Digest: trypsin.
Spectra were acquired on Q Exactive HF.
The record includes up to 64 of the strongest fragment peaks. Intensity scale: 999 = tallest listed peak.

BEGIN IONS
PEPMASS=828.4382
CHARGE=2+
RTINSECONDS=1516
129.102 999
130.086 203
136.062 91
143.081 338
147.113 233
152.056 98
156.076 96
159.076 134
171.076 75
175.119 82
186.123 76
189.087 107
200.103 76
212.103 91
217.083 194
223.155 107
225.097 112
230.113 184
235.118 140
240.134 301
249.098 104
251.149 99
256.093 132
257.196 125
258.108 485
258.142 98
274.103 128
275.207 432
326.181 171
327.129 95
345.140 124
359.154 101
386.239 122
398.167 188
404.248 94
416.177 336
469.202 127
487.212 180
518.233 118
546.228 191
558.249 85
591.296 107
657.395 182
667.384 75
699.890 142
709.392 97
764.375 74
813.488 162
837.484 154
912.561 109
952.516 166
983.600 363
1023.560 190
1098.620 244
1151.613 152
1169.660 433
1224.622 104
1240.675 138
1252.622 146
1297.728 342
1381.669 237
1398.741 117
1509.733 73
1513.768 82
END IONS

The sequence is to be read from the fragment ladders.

With m/z 828.4382 and charge 2+, the precursor has a neutral mass of 1654.862 Da.

y series, C-terminal end first, starting from the mass of water plus a proton (19.018):
y1 147.113: +128.095 = K
y2 275.207: +128.094 = K
y3 404.248: +129.041 = E
y(n) 657.395: +253.147 = a gap that could be P + R
y(n) 813.488: +156.093 = R
y(n) 912.561: +99.073 = V
y(n) 983.600: +71.039 = A
y(n) 1098.620: +115.020 = D
y(n) 1169.660: +71.040 = A
y(n) 1297.728: +128.068 = a gap that could be Q, or A + G
Beyond the last y ion, up to the whole peptide (MH+): 358.14 = a gap (residues unknown)

b ladder, read from the N-terminal end, beginning with a proton (1.007):
b2 143.081: +142.074 = a mass that would fit A + A
b3 258.108: +115.027 = D
b4 359.154: +101.046 = T
b5 416.177: +57.023 = G
b6 487.212: +71.035 = A
b7 558.249: +71.037 = A
b(n) 1252.622: +694.373 = a gap (residues unknown)
b(n) 1381.669: +129.047 = E
The last b ion falls 256.19 short of MH+ minus water, which corresponds to a mass that would fit K + K

So far the sequence reads [142.074]DTGAADAVR[253.147]EKK, with masses in place of the unread parts.

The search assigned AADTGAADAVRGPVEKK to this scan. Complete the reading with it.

AA accounts for the 142.074 gap (calc. 142.074).
GPV accounts for the 253.147 gap (calc. 253.143).
Its calculated mass is 1654.864 Da, and the precursor gives 1654.862.

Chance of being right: 99%
Assignments: 147.11 [y1], 275.21 [y2], 404.25 [y3], 657.40 [y6], 813.49 [y7], 912.56 [y8], 983.60 [y9], 1098.62 [y10], 1169.66 [y11], 1297.73 [y13], 699.89 [y14^2], 143.08 [b2], 258.11 [b3], 359.15 [b4], 416.18 [b5], 487.21 [b6], 558.25 [b7], 1252.62 [b14], 1381.67 [b15], 129.10 [y1-18], 130.09 [y1-17], 257.20 [y2-18], 386.24 [y3-18], 398.17 [b5-18], 469.20 [b6-18], 230.11 [a3], 1224.62 [a14], 159.08 [internal TG], 189.09 [internal DT-28], 200.10 [internal GAA], 217.08 [internal DT], 240.13 [internal EK-18], 256.09 [internal DTG-18], 258.14 [internal EK], 274.10 [internal DTG], 345.14 [internal ADTG]